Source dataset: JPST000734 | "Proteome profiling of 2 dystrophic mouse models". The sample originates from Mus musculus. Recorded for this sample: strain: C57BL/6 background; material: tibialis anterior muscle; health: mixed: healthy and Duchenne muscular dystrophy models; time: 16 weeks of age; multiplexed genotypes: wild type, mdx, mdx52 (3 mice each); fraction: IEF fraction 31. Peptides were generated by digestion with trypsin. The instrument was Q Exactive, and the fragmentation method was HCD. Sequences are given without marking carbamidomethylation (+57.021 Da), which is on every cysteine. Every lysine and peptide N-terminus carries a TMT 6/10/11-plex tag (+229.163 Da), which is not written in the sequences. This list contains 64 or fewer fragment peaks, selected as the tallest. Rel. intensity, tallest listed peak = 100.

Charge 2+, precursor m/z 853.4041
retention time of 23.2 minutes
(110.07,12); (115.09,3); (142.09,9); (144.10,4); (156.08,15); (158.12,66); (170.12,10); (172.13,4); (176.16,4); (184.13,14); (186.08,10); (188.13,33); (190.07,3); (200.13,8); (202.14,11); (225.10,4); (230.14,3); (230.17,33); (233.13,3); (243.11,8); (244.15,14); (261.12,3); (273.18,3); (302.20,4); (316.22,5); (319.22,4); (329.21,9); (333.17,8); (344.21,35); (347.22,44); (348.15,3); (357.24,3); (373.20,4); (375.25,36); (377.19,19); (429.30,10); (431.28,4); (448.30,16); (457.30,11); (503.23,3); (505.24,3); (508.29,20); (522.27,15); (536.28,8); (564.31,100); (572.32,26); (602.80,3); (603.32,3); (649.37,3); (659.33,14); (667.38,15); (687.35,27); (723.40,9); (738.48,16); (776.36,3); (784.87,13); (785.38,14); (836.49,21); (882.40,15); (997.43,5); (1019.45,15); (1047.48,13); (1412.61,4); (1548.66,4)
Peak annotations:
y1 156.08
y2 243.11
y4 503.23
y5 659.33
y9 1019.45
b1 344.21
b2 457.30
b3 572.32
b4 687.35
b8 1047.48
y2-H2O 225.10
a1 316.22
a2 429.30
internal PYS 348.15
imm H 110.07
tag ion 230.17
Shortlist:
#1 NIDDGTSDRPYSH (very high)
Modified residues: only the fixed ones | Chemical formula: C68[13C]4H109N20[15N]O27 | Calculated mass: 1704.7906 Da | Error: +1.8 ppm | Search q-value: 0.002 | Protein: Large ribosomal subunit protein eL27 (Rpl27, P61358) | Residues: 28-40 | Taxon: Mus musculus | Observed mass: 1704.794 Da | Residues whose order the peaks leave open: G5-D8, P10-Y11